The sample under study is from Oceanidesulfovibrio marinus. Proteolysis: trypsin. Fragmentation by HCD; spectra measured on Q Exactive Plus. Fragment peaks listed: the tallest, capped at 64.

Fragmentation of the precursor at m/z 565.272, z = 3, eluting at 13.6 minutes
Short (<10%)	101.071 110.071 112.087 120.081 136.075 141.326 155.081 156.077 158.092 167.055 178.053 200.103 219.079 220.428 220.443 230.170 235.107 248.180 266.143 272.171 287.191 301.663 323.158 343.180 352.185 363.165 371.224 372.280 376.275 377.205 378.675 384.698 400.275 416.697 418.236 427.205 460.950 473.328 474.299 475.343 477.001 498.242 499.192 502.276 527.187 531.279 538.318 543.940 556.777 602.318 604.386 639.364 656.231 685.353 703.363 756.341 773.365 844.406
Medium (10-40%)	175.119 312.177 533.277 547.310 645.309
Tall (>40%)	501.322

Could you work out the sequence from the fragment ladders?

Neutral precursor mass: 1692.794 Da, from m/z 565.272 at charge 3+.

The y series goes from the C-terminus, and its starting value is water plus a proton (19.018):
y1 175.119: +156.101 = R
y2 312.177: +137.058 = H
y3 427.205: +115.028 = D
y4 498.242: +71.037 = A
y5 645.309: +147.067 = F
y6 773.365: +128.056 = Q
y7 844.406: +71.041 = A
Intact peptide (MH+) less the final y ion: 849.40 = an unassigned stretch

b fragments, read from the N-terminus, starting with one proton (1.007):
b1 377.205: +376.198 = M(+15.99) with the terminal +229.16
b3 531.279: +154.074 = a gap, perhaps G + P
b4 602.318: +71.039 = A
b5 703.363: +101.045 = T

Between the cleavages of b 703.363 and y 844.406, by the precursor mass: 147.04 = M(+15.99)

These singly charged ions give only part of the sequence: (+229.16)-M(+15.99)(154.074 Da)ATM(+15.99)AQFADHR.

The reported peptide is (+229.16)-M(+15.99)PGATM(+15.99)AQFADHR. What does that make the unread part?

154.074: PG, 154.074 by calculation
Its calculated mass is 1692.792 Da, and the precursor gives 1692.794.

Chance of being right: 99%
Annotated peaks: 101.071: Imm-Q | 110.071: Imm-H | 112.087: Imm-R-NH3 | 120.081: Imm-F | 158.092: y1-NH3+ | 175.119: y1+ | 230.170: tag ion | 312.177: y2+ | 323.158: y5++ | 377.205: b1+ | 378.675: y6-NH3++ | 427.205: y3+ | 498.242: y4+ | 531.279: b3+ | 538.318: b4-CH4SO+ | 543.940: prec-CH4SO+++ | 602.318: b4+ | 639.364: b5-CH4SO+ | 645.309: y5+ | 685.353: b5-H2O+ | 703.363: b5+ | 756.341: y6-NH3+ | 773.365: y6+ | 844.406: y7+